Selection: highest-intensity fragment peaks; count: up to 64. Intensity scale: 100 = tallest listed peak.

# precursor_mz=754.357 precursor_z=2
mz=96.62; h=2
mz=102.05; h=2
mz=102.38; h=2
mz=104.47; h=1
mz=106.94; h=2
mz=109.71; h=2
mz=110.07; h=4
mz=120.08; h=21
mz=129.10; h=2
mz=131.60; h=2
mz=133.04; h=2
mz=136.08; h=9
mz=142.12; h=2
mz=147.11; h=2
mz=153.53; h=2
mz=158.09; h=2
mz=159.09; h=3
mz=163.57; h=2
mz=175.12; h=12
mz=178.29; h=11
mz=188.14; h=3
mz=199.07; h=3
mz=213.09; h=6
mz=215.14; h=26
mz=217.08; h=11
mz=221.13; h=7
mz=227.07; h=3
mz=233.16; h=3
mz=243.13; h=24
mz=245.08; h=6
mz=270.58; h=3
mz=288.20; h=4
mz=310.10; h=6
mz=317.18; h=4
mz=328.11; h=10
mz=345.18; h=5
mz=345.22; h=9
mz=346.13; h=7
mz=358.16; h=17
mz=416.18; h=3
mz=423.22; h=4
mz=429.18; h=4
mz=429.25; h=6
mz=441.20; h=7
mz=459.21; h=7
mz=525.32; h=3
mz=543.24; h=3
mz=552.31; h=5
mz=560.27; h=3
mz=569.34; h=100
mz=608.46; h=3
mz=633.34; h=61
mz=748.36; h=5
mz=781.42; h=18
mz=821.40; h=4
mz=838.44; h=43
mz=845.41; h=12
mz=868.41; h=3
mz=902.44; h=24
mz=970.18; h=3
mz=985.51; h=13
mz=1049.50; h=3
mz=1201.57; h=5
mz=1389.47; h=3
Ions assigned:
- 102.05: immonium E
- 120.08: immonium F
- 158.09: y1-NH3+
- 175.12: y1+
- 215.14: a2+
- 243.13: b2+
- 288.20: y2+
- 358.16: b3+
- 423.22: y7++
- 441.20: b4-H2O+
- 459.21: b4+
- 569.34: y5-CH4SO+
- 633.34: y5+
- 748.36: y6+
- 781.42: y7-CH4SO+
- 838.44: y8-CH4SO+
- 845.41: y7+
- 902.44: y8+
- 985.51: y9-CH4SO+
- 1049.50: y9+
Ranking:
1) LEDTFGPDPTM(ox)IR (confidence 0.99)
Formula: C65H102N16O23S; Explained intensity: 69%; Protein: CCN family member 2 (CCN2, P29279); Taxon: Homo sapiens; Neutral mass: 1506.699 Da; Stretches of unproven order: L1-E2, P9-M11

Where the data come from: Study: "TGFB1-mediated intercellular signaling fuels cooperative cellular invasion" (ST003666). Sample source (organism): Homo sapiens. Sample details: material: conditioned medium; strain: follower subpopulation. The enzyme used for digestion was trypsin. Spectra were acquired by HCD fragmentation; the instrument was Thermo Orbitrap Fusion Lumos Tribrid.